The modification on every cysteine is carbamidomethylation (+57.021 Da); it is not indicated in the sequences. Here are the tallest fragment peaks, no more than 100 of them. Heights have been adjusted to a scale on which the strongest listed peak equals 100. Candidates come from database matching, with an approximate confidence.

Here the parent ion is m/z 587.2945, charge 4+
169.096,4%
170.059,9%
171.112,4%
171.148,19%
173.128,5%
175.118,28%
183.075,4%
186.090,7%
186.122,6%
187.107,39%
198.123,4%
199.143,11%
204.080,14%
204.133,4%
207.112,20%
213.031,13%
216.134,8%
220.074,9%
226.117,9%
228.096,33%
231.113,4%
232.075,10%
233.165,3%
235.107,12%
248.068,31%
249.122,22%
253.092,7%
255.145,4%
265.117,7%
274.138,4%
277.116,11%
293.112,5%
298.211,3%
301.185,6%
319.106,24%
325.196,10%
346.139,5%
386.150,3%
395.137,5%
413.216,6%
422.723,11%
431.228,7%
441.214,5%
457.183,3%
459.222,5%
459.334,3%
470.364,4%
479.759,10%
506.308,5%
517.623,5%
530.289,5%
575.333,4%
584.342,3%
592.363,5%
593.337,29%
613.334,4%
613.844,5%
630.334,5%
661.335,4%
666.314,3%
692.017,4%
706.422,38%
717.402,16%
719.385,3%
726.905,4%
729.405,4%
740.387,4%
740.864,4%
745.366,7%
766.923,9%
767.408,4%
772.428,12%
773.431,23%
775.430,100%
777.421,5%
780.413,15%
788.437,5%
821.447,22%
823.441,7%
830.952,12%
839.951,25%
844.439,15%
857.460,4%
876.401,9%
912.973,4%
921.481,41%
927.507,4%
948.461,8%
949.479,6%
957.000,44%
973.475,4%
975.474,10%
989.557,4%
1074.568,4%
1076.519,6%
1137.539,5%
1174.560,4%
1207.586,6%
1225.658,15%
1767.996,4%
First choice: SVSCAYEPARPAVHDISFLAR
Confidence in the match: 99%
Modifications: only the fixed ones | Monoisotopic mass: 2345.1586 Da | Bond coverage: 14 of 20 | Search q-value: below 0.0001 | Precursor neutral mass: 2345.149 Da
Ion assignments: 175.118 -> y_1, 506.308 -> y_4, 593.337 -> y_5, 706.422 -> y_6, 821.447 -> y_7, 479.759 -> y_8^2, 1225.658 -> y_11, 613.334 -> y_11^2, 726.905 -> y_13^2, 775.430 -> y_14^2, 839.951 -> y_15^2, 921.481 -> y_16^2, 957.000 -> y_17^2, 187.107 -> b_2, 274.138 -> b_3, 575.333 -> y_5-18, 766.923 -> y_14-17^2, 830.952 -> y_15-18^2, 912.973 -> y_16-17^2, 169.096 -> b_2-18, 171.112 -> int AV, 204.080 -> int CA-28, 207.112 -> int AY-28, 220.074 -> int SC-28, 232.075 -> int CA, 235.107 -> int AY, 248.068 -> int SC, 253.092 -> int HD, 265.117 -> int YE-28, 293.112 -> int YE, 319.106 -> int SCA, 325.196 -> int PAR, 395.137 -> int CAY

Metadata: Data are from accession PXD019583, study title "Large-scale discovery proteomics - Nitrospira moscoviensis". Organism(s): Nitrospira moscoviensis. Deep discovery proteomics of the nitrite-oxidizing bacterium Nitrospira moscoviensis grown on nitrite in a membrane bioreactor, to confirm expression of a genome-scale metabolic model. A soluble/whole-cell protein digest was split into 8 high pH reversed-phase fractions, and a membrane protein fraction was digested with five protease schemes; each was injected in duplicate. Experimental condition: run type: fraction series; strain: M-1; genome: NZ_CP011801.1; material: cells; medium: NOB mineral salts medium with nitrite; setting: membrane bioreactor, steady state; extract: soluble protein fraction, high pH reversed-phase fractionated; fraction: high pH fraction 6. Proteolysis: trypsin. The mass spectrometer was Q Exactive.